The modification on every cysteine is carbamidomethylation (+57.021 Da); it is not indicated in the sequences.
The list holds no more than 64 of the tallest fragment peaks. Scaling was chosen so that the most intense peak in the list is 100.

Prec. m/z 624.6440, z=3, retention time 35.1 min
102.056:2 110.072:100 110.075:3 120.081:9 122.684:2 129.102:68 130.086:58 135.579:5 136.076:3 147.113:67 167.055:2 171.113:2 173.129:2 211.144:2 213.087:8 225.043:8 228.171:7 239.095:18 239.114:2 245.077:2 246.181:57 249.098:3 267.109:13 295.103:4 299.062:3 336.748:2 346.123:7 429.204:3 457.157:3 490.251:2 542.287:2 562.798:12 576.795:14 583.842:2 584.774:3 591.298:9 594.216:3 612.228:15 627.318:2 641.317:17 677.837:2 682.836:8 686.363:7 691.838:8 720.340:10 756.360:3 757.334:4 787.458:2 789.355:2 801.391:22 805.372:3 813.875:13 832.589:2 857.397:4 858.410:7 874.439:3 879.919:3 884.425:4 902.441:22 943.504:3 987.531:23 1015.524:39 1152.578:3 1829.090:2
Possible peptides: {"LGLMRDDTLHETEDVK": 0.99}
Mods: none; Formula: C78H130N22O29S; Theoretical neutral mass: 1870.9095 Da; Explained intensity: 82%; Bonds covered: 12 of 15; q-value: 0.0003; Protein match: Cytochrome b-c1 complex subunit 7 (Uqcrb, Q9D855); Protein's organism: Mus musculus; Observed mass: 1870.910 Da; Residues whose order the peaks leave open: L3-D6
Labelled peaks: 102.06 = imm. E; 110.07 = imm. H; 129.10 = y_1-H2O; 130.09 = y_1-NH3; 147.11 = y_1; 171.11 = b_2; 228.17 = y_2-H2O; 239.11 = int. HE-CO; 245.08 = int. ED; 246.18 = y_2; 249.10 = int. HE-H2O; 267.11 = int. HE; 346.12 = int. TED; 429.20 = y_7^2; 490.25 = y_4; 576.80 = b_10^2; 584.77 = y_10-H2O^2; 591.30 = y_5; 641.32 = b_11^2; 682.84 = b_12-H2O^2; 686.36 = b_6; 691.84 = b_12^2; 720.34 = y_6; 756.36 = b_13^2; 801.39 = b_7; 813.88 = b_14^2; 857.40 = y_7; 874.44 = a_8; 879.92 = y_15^2; 884.43 = b_8-H2O; 902.44 = b_8; 987.53 = a_9; 1015.52 = b_9; 1152.58 = b_10

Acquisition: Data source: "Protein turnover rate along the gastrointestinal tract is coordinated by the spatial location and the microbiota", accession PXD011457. Sample: Mus musculus. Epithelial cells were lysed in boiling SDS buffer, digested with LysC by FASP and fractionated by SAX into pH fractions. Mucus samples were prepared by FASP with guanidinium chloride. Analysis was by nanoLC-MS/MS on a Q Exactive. Experimental condition: fraction: SAX fraction pH 3. The fragments were produced by HCD.